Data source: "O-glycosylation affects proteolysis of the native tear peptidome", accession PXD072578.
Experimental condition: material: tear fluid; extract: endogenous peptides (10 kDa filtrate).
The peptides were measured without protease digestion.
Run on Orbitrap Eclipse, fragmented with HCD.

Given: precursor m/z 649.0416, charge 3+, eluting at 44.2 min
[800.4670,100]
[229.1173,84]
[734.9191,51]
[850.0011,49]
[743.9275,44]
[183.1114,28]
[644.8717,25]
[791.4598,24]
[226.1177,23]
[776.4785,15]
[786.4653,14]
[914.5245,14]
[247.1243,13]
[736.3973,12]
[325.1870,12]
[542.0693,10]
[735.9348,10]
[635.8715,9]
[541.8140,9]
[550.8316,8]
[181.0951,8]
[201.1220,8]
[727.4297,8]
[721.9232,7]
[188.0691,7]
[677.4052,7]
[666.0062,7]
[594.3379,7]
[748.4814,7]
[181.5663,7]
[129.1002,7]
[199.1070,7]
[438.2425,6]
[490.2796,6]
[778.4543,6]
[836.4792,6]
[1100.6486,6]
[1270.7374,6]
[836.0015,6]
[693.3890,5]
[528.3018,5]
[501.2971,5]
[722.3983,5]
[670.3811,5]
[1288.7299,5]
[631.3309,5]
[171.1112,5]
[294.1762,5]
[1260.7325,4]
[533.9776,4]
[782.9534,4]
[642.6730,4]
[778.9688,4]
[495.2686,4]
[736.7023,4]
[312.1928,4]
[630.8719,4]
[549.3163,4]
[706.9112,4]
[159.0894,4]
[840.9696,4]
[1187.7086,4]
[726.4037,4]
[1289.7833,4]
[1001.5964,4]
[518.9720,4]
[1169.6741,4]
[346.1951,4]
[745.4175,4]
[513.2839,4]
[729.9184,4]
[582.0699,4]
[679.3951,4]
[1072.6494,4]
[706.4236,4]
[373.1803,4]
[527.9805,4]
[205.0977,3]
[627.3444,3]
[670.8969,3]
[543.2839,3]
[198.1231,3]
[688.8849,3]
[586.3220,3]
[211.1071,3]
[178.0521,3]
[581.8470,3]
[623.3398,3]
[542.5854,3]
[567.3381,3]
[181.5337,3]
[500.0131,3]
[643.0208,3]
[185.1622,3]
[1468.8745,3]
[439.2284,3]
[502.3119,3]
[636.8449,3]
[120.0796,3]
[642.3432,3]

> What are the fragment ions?
171.1112 internal TP-CO, 181.0951 internal TP-H2O, 198.1231 internal PQ-CO, 199.1070 internal TP, 226.1177 internal PQ, 229.1173 y2-H2O+, 247.1243 y2+, 312.1928 internal PTL, 325.1870 internal VPQ, 346.1951 y3+, 501.2971 b8++, 549.3163 b4+, 550.8316 b9++, 594.3379 b10++, 635.8715 b11-H2O++, 644.8717 b11++, 677.4052 b5+, 693.3890 b12++, 734.9191 b13-H2O++, 743.9275 b13++, 748.4814 a6+, 776.4785 b6+, 791.4598 b14-H2O++, 800.4670 b14++, 850.0011 b15++, 914.5245 b16++, 1001.5964 b8+, 1100.6486 b9+, 1169.6741 b10-H2O+, 1187.7086 b10+, 1260.7325 a11+, 1270.7374 b11-H2O+, 1288.7299 b11+

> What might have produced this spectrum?
RYTKKVPQVSTPTLVEV
P(correct): 99%

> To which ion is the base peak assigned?
m/z 800.4670 corresponds to b14++, i.e. the first 14 residues (RYTKKVPQVSTPTL), charge 2+.

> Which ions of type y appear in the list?
y2 and y3.